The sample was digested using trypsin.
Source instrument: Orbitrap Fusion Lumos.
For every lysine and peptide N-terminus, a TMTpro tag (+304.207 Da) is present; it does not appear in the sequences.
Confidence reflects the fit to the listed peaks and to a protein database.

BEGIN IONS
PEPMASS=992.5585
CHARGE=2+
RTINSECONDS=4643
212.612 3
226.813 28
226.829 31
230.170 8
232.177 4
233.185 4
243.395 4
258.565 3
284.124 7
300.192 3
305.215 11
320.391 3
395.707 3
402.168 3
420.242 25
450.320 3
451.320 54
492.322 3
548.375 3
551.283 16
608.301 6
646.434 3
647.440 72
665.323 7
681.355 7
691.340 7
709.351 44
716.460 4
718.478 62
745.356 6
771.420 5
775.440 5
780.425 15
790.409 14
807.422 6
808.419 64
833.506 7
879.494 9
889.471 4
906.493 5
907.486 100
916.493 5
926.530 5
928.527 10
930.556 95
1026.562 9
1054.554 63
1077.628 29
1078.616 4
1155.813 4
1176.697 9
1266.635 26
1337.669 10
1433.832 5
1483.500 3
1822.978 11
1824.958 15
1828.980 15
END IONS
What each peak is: 451.320 -> y1 +K, 647.440 -> y3 +PV, 718.478 -> y4 +A, 833.506 -> y5 +D, 930.556 -> y6 +P, 1077.628 -> y7 +F, 1176.697 -> y8 +V, 1433.832 -> y11 +GTV, 420.242 -> b1 +D, 551.283 -> b2 +M, 608.301 -> b3 +G, 709.351 -> b4 +T, 808.419 -> b5 +V, 907.486 -> b6 +V, 1054.554 -> b7 +F, 1266.635 -> b9 +PD, 1337.669 -> b10 +A, 691.340 -> b4-H2O, 790.409 -> b5-H2O, 889.471 -> b6-H2O, 681.355 -> a4, 780.425 -> a5, 879.494 -> a6, 1026.562 -> a7, 284.124 -> internal PDA, 300.192 -> internal TVV, 305.215 -> whole tag
ID: DMGTVVFPDAPVK
Certainty: 0.99
PTMs: only the fixed ones | Molecular formula: C78[13C]14H148N16[15N]4O25S | Calculated monoisotopic mass: 1983.0996 Da | Error: +1.4 ppm | Bonds covered: 11 of 12 | Residues the ladder does not order: P11-V12